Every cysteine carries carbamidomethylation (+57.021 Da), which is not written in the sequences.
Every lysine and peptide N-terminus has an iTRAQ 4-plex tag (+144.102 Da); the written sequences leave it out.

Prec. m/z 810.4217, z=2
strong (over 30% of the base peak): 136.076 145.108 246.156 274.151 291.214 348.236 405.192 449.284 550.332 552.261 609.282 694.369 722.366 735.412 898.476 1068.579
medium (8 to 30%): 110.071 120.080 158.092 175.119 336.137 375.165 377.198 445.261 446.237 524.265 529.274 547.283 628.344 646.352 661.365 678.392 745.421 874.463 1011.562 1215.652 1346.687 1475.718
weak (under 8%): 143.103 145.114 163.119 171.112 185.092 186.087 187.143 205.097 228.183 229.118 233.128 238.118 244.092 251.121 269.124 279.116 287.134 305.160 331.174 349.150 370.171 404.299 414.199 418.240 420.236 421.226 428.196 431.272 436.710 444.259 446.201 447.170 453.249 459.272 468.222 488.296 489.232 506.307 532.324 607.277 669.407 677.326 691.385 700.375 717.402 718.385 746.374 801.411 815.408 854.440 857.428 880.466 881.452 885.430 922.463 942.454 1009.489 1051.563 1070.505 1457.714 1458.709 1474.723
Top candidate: EMFGLYGQTTGK
Match probability: 0.99
Modifications: only the fixed ones
Monoisotopic mass: 1618.8269 Da
Error: +1.2 ppm
Explained intensity: 77%
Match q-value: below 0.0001
Organism: Mus musculus
Assignments:
120.080,immonium F
136.076,immonium Y
145.108,tag ion
158.092,int GQ-CO
171.112,int GL
186.087,int GQ
205.097,int FG
246.156,a1
251.121,int MF-CO
269.124,int GQT-H2O
274.151,b1
279.116,int MF
287.134,int GQT
291.214,y1
336.137,int MFG
348.236,y2
349.150,int YGQ
377.198,a2
405.192,b2
431.272,y3-H2O
449.284,y3
524.265,a3
532.324,y4-H2O
550.332,y4
552.261,b3
609.282,b4
661.365,y5-NH3
678.392,y5
694.369,a5
717.402,y6-H2O
718.385,y6-NH3
722.366,b5
735.412,y6
801.411,parent-H2O 2+
880.466,y7-H2O
881.452,y7-NH3
885.430,b6
898.476,y7
942.454,b7
1011.562,y8
1051.563,y9-NH3
1068.579,y9
1070.505,b8
1215.652,y10
1346.687,y11

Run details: Source species: Mus musculus. Sample details: material: sperm; itraq mix: Cmtm4 knockout and wild type. Proteins were cut into peptides with trypsin. Acquisition was done on Q Exactive.